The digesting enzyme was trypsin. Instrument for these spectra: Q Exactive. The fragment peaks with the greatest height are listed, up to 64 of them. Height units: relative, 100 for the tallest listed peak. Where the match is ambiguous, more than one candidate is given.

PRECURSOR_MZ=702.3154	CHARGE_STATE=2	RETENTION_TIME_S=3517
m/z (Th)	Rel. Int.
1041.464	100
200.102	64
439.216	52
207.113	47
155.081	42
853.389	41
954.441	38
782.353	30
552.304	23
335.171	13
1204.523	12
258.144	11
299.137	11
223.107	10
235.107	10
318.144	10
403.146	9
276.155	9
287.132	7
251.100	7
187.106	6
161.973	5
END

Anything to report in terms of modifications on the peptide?
No, there is none to report.

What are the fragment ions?
y2 +EK = 276.155 | y3 +Y = 439.216 | y4 +I = 552.304 | y6 +DD = 782.353 | y7 +A = 853.389 | y8 +T = 954.441 | y9 +S = 1041.464 | y10 +Y = 1204.523 | b3 +GAA = 200.102 | y2-H2O = 258.144 | internal AY-CO = 207.113 | internal YS-CO = 223.107 | internal AY = 235.107 | internal YS = 251.100 | internal TADD = 403.146

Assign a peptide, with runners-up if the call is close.
#1 GAAYSTADDIYEK (0.90)

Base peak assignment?
Ion y9 is the peak at m/z 1041.464: the last 9 residues (STADDIYEK), charge 1+.

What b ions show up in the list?
b3.

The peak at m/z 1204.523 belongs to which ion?
For m/z 1204.523, the assignment is y10: the last 10 residues (YSTADDIYEK), charge 1+.

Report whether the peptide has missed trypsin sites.
None present.